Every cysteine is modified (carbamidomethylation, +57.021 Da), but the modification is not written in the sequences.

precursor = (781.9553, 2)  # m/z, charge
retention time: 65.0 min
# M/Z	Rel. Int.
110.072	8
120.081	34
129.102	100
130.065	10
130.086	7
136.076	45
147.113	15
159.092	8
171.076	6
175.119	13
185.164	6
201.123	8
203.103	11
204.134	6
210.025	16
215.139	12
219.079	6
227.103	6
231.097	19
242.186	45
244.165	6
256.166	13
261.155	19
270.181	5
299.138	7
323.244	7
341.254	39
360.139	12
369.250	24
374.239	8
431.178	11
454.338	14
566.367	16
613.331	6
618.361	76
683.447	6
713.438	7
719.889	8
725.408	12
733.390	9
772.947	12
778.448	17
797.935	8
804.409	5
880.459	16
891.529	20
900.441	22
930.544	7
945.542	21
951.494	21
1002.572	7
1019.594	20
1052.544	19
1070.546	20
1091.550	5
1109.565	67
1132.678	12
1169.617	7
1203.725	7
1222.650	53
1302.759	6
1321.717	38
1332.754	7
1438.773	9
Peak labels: 147.113 y1 +K, 204.134 y2 +G, 261.155 y3 +G, 374.239 y4 +L, 618.361 y6 +PF, 733.390 y7 +D, 880.459 y8 +F, 951.494 y9 +A, 1052.544 y10 +T, 1109.565 y11 +G, 1222.650 y12 +L, 1321.717 y13 +V, 725.408 y14^2+ +K, 242.186 b2 +LK, 341.254 b3 +V, 454.338 b4 +L, 683.447 b7 +GTA, 945.542 b9 +FD, 1302.759 b12 +PFL, 129.102 y1-H2O, 130.086 y1-NH3, 1091.550 y11-H2O, 323.244 b3-H2O, 772.947 prec-H2O^2+, 270.181 int. VLG, 120.081 immonium F
Candidates:
  LKVLGTAFDPFLGGK, 90%
Error: +5.9 ppm
Bond coverage: 13 of 14
From protein: Heat shock protein 105 kDa (HSPH1, Q92598)
Species: Homo sapiens
Probably mixed in: TEEALQLYNQIIK (2+), giving 231.097 b2, 360.139 b3, 431.178 b4, 778.448 y6, 891.529 y7, 1019.594 y8, 1132.678 y9, 1332.754 y11

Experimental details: The specimen is from Homo sapiens. Sample details: strain: HEK-293T; material: cells. Protein cleavage by trypsin. The instrument was Q Exactive, and the fragmentation method was HCD.